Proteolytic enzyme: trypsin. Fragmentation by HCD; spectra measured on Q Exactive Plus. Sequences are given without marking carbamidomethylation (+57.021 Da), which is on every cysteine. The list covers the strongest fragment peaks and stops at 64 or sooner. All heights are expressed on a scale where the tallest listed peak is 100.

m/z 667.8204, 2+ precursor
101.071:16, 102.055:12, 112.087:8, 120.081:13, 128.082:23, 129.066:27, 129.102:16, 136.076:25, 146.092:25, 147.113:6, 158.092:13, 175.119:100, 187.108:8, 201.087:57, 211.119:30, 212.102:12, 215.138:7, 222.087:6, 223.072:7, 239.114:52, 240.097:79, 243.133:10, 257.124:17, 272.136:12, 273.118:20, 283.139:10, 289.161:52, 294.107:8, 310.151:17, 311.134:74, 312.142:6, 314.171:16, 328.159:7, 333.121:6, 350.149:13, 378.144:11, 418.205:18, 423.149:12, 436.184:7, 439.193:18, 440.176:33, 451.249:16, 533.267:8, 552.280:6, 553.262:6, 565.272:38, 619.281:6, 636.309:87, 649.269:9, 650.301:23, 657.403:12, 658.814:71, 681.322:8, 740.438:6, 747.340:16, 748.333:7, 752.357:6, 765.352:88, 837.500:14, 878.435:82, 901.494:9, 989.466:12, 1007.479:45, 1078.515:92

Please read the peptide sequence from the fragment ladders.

In neutral form, the 2+ precursor at m/z 667.8204 has a mass of 1333.626 Da.

The y ions, taken from the C-terminus, build up from water plus a proton (19.018):
y1 175.119: +156.101 = R
y2 289.161: +114.042 = N
y3 418.205: +129.044 = E
y4 565.272: +147.067 = F
y5 636.309: +71.037 = A
y6 765.352: +129.043 = E
y7 878.435: +113.083 = L/I
y8 1007.479: +129.044 = E
y9 1078.515: +71.036 = A
From the final y ion to the full peptide (MH+): 256.12 = tentatively Q + Q

From a start of one proton (1.007), the b ions read from the N-terminal end:
b2 257.124: +256.117 = tentatively Q + Q
b3 328.159: +71.035 = A

Combined: (256.117 Da)AELEAFENR. These steps give only the mass of each gap. Mass does not tell L from I, so L stands for either.

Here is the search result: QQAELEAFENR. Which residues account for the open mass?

QQ accounts for the 256.117 gap (calc. 256.117).
Whole peptide: calculated 1333.626 Da, measured 1333.626.

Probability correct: 99%
Annotated peaks: 101.071 a1, 102.055 imm. E, 112.087 imm. R-NH3, 120.081 imm. F, 158.092 y1-NH3, 175.119 y1, 201.087 AE internal, 215.138 EL-CO internal, 239.114 b2-H2O, 240.097 b2-NH3, 243.133 EL internal, 257.124 b2, 272.136 y2-NH3, 289.161 y2, 310.151 b3-H2O, 311.134 b3-NH3, 314.171 AEL internal, 328.159 b3, 418.205 y3, 439.193 b4-H2O, 440.176 b4-NH3, 552.280 b5-H2O, 553.262 b5-NH3, 565.272 y4, 619.281 y5-NH3, 636.309 y5, 658.814 precursor-H2O²⁺, 681.322 b6-H2O, 747.340 y6-H2O, 752.357 b7-H2O, 765.352 y6, 878.435 y7, 989.466 y8-H2O, 1007.479 y8, 1078.515 y9